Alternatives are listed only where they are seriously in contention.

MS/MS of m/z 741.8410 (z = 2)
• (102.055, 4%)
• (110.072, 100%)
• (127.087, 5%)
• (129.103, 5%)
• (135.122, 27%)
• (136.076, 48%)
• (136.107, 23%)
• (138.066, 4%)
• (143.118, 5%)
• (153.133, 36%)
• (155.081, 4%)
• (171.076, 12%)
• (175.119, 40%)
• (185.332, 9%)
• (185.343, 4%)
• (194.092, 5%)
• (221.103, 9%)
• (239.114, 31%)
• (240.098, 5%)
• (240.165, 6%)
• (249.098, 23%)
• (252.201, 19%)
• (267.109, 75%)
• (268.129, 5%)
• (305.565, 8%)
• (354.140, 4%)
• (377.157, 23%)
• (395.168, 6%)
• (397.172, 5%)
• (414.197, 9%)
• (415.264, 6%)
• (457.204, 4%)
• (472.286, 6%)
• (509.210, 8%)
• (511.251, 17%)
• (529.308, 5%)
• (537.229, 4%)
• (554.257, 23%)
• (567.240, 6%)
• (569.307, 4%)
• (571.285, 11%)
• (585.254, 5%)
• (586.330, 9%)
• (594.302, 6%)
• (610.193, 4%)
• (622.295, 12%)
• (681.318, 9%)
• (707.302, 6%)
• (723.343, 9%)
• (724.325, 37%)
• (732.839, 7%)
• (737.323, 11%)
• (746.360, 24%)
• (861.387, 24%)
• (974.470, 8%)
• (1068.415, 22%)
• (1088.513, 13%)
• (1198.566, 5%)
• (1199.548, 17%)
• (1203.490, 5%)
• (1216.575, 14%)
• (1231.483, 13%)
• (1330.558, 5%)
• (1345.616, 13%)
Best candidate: HEQNIDC[Carbamidomethyl]GGGYVK[Label:13C(6)]
Match probability: 0.99
Precursor error: +0.7 ppm
Explained intensity: 70%
Bond coverage: 12 of 12
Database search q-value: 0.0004
Residues whose order the peaks leave open: none
Peak labels: 102.055 immonium E; 110.072 immonium H; 135.122 y1-H2O; 136.076 immonium Y; 136.107 y1-NH3; 153.133 y1; 239.114 a2; 249.098 b2-H2O; 252.201 y2; 267.109 b2; 377.157 b3-H2O; 395.168 b3; 415.264 y3; 472.286 y4; 509.210 b4; 529.308 y5; 569.307 y6-NH3; 586.330 y6; 594.302 a5; 622.295 b5; 732.839 prec-H2O++; 737.323 b6; 746.360 y7; 861.387 y8; 974.470 y9; 1068.415 b10; 1088.513 y10; 1198.566 y11-H2O; 1199.548 y11-NH3; 1203.490 a11; 1216.575 y11; 1231.483 b11; 1330.558 b12; 1345.616 y12

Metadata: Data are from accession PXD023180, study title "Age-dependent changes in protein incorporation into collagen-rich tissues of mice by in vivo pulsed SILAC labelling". The sample analysed here came from Mus musculus. Experimental condition: treatment: pulsed SILAC heavy lysine diet. The peptides come from proteins digested with trypsin. Precursors were fragmented using HCD.